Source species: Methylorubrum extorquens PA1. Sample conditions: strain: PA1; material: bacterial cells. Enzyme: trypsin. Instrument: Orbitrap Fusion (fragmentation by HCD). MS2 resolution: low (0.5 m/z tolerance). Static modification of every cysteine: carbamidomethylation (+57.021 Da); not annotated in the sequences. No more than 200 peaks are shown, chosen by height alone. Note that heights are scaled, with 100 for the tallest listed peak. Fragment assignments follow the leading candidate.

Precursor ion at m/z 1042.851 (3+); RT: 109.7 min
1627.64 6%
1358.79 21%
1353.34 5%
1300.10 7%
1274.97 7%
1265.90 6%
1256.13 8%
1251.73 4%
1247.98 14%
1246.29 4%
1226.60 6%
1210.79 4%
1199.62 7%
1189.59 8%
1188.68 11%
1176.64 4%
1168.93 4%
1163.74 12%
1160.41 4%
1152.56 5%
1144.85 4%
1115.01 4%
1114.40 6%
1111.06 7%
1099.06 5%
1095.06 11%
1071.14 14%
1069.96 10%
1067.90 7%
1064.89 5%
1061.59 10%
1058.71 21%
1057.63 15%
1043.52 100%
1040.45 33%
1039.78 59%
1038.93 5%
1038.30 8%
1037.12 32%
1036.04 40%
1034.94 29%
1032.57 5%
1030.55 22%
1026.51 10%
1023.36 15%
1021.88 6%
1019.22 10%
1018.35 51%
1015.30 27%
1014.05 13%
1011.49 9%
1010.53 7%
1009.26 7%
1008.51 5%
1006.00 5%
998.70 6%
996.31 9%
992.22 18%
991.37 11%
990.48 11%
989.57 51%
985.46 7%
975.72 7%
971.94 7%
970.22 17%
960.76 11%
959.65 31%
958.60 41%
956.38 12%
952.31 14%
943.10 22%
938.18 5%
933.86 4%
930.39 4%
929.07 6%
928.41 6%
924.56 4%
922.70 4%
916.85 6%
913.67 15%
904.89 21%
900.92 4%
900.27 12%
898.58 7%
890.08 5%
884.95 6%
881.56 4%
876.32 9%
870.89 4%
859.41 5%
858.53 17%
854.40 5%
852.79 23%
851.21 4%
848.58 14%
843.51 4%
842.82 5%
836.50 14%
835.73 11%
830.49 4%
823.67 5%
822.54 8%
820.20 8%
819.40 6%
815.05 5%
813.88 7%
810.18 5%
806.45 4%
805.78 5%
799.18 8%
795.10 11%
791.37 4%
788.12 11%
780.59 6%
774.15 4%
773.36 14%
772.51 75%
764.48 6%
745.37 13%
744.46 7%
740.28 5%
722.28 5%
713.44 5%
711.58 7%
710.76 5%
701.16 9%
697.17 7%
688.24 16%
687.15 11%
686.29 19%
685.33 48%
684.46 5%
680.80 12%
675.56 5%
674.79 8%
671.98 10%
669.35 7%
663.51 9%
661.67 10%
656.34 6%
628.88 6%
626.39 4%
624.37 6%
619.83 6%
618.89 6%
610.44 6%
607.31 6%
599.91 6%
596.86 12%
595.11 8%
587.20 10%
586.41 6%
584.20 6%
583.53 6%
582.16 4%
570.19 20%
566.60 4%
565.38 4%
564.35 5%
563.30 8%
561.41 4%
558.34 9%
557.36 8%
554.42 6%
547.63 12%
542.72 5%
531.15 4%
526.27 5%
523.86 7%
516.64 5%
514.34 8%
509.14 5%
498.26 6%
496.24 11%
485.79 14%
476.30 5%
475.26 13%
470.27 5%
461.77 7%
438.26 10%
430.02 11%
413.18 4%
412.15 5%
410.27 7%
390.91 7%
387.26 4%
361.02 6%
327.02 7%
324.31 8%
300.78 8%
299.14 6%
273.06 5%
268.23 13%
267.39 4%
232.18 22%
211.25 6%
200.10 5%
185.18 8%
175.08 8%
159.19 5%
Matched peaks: 159.19 immonium W | 175.08 y1 | 232.18 y2 | 430.02 b6^2 | 475.26 y4 | 476.30 y4+i | 628.88 b10^2 | 685.33 y6 or b11^2 | 745.37 b5 | 772.51 y7 | 773.36 y7+i | 830.49 a6 | 835.73 b14^2 | 858.53 b6 | 859.41 b6+i | 884.95 b15^2 | 913.67 b16^2 | 958.60 y8 | 959.65 y8+i | 970.22 b17^2 | 989.57 b7 | 990.48 b7+i | 1057.63 y9 | 1188.68 y10 | 1189.59 y10+i | 1199.62 b9 | 1358.79 y12
Hits: {"HYEWELMPLGLDQGVGLMVWSPLGWGR": "99%"}
Modified residues: none; Elemental formula: C146H212N36O37S2; Explained intensity: 23%; Backbone bonds with an ion: 15 of 26; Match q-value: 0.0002; Order not shown by the fragments: H1-E5, P8-L9, L11-G14, S21-L23, G24-W25